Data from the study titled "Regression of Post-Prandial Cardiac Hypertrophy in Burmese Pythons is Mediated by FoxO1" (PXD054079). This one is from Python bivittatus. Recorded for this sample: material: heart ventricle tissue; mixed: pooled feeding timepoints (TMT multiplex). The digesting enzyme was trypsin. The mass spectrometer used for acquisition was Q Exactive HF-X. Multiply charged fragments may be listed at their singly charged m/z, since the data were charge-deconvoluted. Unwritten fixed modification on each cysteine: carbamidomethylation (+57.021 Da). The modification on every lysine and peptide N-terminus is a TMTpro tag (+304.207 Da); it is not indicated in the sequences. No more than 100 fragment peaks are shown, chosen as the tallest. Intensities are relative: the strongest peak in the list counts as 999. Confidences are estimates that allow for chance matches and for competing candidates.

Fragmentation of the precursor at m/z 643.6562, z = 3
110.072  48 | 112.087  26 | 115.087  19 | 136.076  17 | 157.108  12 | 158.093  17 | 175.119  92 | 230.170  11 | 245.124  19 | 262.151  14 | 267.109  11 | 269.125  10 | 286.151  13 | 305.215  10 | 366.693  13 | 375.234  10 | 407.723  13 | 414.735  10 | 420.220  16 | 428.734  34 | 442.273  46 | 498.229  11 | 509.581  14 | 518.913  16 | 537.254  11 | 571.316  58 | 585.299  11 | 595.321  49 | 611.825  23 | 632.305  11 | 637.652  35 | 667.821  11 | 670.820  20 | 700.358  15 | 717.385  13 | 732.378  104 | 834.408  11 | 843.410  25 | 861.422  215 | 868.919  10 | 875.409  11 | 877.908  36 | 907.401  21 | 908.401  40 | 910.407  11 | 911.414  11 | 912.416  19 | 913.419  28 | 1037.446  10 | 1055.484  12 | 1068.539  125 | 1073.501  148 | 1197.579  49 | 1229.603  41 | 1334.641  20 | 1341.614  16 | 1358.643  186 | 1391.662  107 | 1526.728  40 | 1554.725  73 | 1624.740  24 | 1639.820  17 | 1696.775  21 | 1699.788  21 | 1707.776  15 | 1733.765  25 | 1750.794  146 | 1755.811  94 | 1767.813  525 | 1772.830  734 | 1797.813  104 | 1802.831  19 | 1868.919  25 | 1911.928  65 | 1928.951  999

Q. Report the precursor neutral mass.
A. Using (m/z − 1.00728) × 3, the mass is 1927.947 Da.

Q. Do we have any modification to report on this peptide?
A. None to report.

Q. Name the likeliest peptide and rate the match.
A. HEERPDEHGYISR
Certainty: almost certain, 99%

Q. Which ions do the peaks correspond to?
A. 110.07 H immonium, 112.09 R-NH3 immonium, 136.08 Y immonium, 157.11 y1-H2O, 158.09 y1-NH3, 175.12 y1, 245.12 y2-NH3, 262.15 y2, 305.22 cleaved tag, 366.69 y6^2+, 375.23 y3, 420.22 b4-NH3^2+, 428.73 b4^2+, 442.27 b1, 498.23 internal ERPD, 537.25 y9^2+, 571.32 b2, 595.32 y5, 637.65 parent-H2O^3+, 667.82 b8^2+, 670.82 y11-H2O^2+, 700.36 b3, 732.38 y6, 834.41 b11^2+, 843.41 y7-H2O, 861.42 y7, 868.92 b12-H2O^2+, 1055.48 y9-H2O, 1068.54 b6, 1073.50 y9, 1197.58 b7, 1229.60 y10, 1334.64 b8, 1341.61 y11-NH3, 1358.64 y11, 1391.66 b9, 1526.73 a10, 1554.73 b10, 1928.95 parent

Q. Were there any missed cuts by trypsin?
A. None were missed.

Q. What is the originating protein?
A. Heat shock protein beta-6 (HSPB6, A0A9F2QYC3), residues 102 to 114.